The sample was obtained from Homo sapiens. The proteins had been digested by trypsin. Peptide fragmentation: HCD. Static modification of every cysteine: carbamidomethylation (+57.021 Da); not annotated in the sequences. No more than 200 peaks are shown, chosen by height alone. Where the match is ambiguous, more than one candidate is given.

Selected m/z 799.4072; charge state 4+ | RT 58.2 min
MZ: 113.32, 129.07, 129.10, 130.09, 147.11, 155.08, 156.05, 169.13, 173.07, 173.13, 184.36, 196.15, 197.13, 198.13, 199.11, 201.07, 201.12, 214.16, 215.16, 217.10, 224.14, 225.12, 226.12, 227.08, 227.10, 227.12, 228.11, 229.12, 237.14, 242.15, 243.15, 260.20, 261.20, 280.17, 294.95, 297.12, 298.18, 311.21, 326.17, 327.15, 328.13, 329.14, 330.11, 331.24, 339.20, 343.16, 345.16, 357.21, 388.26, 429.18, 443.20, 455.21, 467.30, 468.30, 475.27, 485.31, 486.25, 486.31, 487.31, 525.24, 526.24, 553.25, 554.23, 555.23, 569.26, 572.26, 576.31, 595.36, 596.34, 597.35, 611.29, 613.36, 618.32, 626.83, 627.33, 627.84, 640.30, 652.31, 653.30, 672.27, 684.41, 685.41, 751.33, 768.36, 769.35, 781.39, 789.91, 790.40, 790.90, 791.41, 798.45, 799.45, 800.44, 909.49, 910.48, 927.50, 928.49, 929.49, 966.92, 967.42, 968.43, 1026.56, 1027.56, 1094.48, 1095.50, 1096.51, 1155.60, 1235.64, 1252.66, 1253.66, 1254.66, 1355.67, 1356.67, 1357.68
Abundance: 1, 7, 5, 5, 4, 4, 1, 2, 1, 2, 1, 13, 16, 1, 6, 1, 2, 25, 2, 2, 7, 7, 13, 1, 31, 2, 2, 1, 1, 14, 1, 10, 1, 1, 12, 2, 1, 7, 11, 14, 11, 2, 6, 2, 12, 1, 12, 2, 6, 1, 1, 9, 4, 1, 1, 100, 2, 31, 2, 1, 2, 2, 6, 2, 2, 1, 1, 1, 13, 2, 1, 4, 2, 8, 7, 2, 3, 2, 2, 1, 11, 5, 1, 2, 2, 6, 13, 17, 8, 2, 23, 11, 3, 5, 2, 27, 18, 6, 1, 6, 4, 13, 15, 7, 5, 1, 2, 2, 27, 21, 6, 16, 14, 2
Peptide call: QFKTQQYYNVLKQICPEVENAQPGALK - good, 90%
Matched intensity: 61%
Bonds covered: 11 of 26
From protein: Medium-chain acyl-CoA ligase ACSF2, mitochondrial (ACSF2, Q96CM8)
Species: Homo sapiens
Measured neutral mass: 3193.600 Da
Residues the ladder does not order: Q1-C15, E19-N20
Fragment ions: internal GA (129.07), y1-H2O (129.10), y1-NH3 (130.09), y1 (147.11), internal PG (155.08), internal PE-CO (199.11), internal EV-CO (201.12), internal QI-CO (214.16), internal QI-CO M+1 (215.16), internal QP (226.12), internal PE (227.10), internal QP M+1 (227.12), internal PE M+1 (228.11), internal EV (229.12), internal QI (242.15), internal QI M+1 (243.15), y2 (260.20), y2 M+1 (261.20), internal PEV (326.17), y3 (331.24), internal PGAL (339.20), internal VEN (343.16), y4 (388.26), internal PEVE (455.21), y5 (485.31), y5 M+1 (486.31), y5 M+2 (487.31), internal PEVEN (569.26), y6-NH3 (596.34), y6-NH3 M+1 (597.35), y6 (613.36), y12-NH3++ (618.32), y12++ (626.83), y12++ M+1 (627.33), y12++ M+2 (627.84), internal PEVENA (640.30), y7 (684.41), y7 M+1 (685.41), y9-H2O (909.49), y9-H2O M+1 (910.48), y9 (927.50), y10 (1026.56), y10 M+1 (1027.56), y11 (1155.60), y12-NH3 (1235.64), y12 (1252.66), y12 M+1 (1253.66), y12 M+2 (1254.66), b22++ (1355.67)